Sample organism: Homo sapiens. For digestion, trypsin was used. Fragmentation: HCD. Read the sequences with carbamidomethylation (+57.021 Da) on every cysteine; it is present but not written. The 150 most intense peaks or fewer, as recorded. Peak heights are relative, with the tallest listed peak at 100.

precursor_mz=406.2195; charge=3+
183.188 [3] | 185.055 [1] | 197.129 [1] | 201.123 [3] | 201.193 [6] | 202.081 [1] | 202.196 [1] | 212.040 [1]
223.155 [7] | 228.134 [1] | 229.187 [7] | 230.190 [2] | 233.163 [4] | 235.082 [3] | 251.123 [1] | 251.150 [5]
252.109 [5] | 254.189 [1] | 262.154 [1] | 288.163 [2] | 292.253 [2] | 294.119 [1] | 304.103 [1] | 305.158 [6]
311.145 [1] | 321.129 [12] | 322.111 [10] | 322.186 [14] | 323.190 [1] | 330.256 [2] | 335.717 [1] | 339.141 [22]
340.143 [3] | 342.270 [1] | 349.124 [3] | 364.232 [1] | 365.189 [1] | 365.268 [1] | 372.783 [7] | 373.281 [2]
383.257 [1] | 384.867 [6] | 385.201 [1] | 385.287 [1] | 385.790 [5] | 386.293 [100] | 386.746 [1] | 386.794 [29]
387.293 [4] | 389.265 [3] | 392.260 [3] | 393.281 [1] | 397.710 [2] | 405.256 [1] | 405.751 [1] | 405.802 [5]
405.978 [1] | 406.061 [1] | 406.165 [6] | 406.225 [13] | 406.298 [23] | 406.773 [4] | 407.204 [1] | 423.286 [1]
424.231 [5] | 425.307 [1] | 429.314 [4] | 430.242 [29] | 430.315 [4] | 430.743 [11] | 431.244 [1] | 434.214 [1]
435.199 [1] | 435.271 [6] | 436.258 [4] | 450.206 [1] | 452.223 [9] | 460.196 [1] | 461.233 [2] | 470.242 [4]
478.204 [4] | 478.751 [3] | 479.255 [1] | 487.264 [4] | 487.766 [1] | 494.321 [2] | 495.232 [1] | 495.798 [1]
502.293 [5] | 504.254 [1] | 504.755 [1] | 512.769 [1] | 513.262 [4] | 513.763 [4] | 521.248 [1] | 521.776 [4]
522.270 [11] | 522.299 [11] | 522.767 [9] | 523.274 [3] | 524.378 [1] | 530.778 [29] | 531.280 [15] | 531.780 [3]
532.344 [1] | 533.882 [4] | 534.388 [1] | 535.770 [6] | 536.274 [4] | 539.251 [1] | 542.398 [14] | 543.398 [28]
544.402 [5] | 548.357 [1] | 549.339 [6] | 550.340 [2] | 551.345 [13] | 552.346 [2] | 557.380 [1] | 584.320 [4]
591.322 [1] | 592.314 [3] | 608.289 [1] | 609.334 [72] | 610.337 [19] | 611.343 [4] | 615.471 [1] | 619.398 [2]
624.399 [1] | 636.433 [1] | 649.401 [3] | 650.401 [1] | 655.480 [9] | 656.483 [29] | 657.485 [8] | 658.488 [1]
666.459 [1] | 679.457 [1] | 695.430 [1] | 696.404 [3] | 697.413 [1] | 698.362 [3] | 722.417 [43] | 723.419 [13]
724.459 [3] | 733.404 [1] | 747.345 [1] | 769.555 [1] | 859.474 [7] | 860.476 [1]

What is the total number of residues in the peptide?
Peptide length = 10 residues.

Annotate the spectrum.
  322.19 y2 +FR
  435.27 y3 +L
  522.30 y4 +S
  609.33 y5 +S
  722.42 y6 +I
  859.47 y7 +H
  430.24 y7^2
  487.26 y8^2 +N
  530.78 y9^2 +S
  495.23 b4
  521.78 b9^2
  305.16 y2-NH3
  591.32 y5-H2O
  592.31 y5-NH3
  478.75 y8-NH3^2
  522.27 y9-NH3^2
  478.20 b4-NH3
  512.77 b9-H2O^2
  513.26 b9-NH3^2
  321.13 internal-SNH-H2O
  339.14 internal-SNH
  365.19 internal-NHI
  452.22 internal-SNHI
  323.19 y2 iso1
  340.14 internal-SNH iso1
  430.74 y7^2 iso1
  431.24 y7^2 iso2
  479.26 y8-NH3^2 iso1
  487.77 y8^2 iso1
  513.76 b9-NH3^2 iso1
  531.28 y9^2 iso1
  531.78 y9^2 iso2
  610.34 y5 iso1
  611.34 y5 iso2
  723.42 y6 iso1
  860.48 y7 iso1

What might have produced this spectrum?
[+43.0058]-LSNHISSLFR [99%]

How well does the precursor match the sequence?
+0.5 ppm, based on a calculated m/z of 406.2193.